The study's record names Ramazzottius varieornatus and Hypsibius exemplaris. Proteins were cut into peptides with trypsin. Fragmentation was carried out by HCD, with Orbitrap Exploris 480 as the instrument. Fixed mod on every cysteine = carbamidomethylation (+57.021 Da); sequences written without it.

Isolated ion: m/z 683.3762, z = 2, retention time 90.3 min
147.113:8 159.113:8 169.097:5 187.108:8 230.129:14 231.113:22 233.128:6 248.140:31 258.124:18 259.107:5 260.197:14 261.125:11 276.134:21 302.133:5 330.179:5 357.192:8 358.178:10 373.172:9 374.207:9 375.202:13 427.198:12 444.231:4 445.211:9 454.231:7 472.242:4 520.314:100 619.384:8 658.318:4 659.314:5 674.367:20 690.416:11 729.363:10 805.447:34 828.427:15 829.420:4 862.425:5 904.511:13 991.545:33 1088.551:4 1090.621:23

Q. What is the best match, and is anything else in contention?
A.
* QFVSVDAVPYLK	0.99

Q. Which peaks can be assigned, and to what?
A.
y1	147.113
VS-CO internal	159.113
VS-H2O internal	169.097
VS internal	187.108
PY-CO internal	233.128
a2	248.140
b2-H2O	258.124
b2-NH3	259.107
y2	260.197
PY internal	261.125
b2	276.134
SVD internal	302.133
b3-H2O	357.192
b3-NH3	358.178
SVDA internal	373.172
PYL internal	374.207
b3	375.202
b4-NH3	445.211
y4	520.314
y5	619.384
b6-H2O	658.318
parent-H2O++	674.367
y6	690.416
b7-H2O	729.363
y7	805.447
b8-H2O	828.427
y8	904.511
y9	991.545
b10-H2O	1088.551
y10	1090.621

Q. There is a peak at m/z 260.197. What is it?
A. The peak at m/z 260.197 comes from y2, that is, the last 2 residues (LK), charge 1+.